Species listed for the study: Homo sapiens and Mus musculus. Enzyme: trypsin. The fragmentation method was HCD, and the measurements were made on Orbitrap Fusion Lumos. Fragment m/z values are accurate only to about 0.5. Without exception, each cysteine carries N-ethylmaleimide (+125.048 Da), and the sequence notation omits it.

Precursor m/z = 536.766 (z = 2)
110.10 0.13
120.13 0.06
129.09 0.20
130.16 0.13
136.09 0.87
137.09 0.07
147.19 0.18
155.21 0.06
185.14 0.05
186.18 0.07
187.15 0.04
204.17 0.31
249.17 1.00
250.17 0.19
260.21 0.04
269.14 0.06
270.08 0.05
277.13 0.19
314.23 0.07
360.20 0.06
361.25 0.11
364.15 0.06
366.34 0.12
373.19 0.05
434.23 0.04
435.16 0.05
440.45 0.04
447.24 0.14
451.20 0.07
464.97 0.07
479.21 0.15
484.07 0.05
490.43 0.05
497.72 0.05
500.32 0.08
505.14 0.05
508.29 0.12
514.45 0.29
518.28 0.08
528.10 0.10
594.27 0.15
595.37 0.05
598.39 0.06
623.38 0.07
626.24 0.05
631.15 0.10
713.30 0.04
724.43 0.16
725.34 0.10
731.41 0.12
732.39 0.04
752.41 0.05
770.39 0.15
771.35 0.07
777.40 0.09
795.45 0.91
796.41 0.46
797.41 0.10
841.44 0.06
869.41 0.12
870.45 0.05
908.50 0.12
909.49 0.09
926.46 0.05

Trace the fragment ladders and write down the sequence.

The precursor m/z of 536.766 at charge 2+ translates to a neutral mass of 1071.517 Da.

y series | from C-terminus | start H2O + H+ (19.018):
y1 147.19: +128.17 = K/Q
y2 204.17: +56.98 = G
y? 360.20: +156.03 = a gap that may be R, or G + V (this step gives no order)
y? 447.24: +87.04 = S
y? 594.27: +147.03 = F
y? 731.41: +137.14 = H
Subtracting the last y ion from MH+: 341.11 = a gap that may be C(+125.05) + L/I (this step gives no order)

Series: b; read from: N-terminus; start: a proton (1.007):
b? 479.21: +478.20 = a gap, left open
b? 626.24: +147.03 = F
b? 713.30: +87.06 = S
b? 770.39: +57.09 = G
b? 869.41: +99.02 = V
b? 926.46: +57.05 = G
Spacing between the final b ion and MH+ minus water: 128.05 = K/Q

So far the sequence reads {341.11}HFSGVG(K/Q), with masses in place of the unread parts.

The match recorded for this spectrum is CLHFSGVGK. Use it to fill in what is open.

C[+125.0477]L weighs 341.141, for the gap of 341.11.
Peptide mass: 1071.517 Da (calculated).

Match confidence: secure
Annotated peaks: 147.19 (y1), 204.17 (y2), 360.20 (y4), 447.24 (y5), 594.27 (y6), 731.41 (y7), 366.34 (y7++), 479.21 (b3), 626.24 (b4), 713.30 (b5), 770.39 (b6), 869.41 (b7), 926.46 (b8), 129.09 (y1-H2O), 186.18 (y2-H2O), 752.41 (b6-H2O), 908.50 (b8-H2O), 314.23 (a2), 451.20 (a3), 841.44 (a7), 528.10 (precursor-H2O++), 110.10 (immonium H), 120.13 (immonium F), 595.37 (y6 isotope), 732.39 (y7 isotope), 771.35 (b6 isotope), 870.45 (b7 isotope)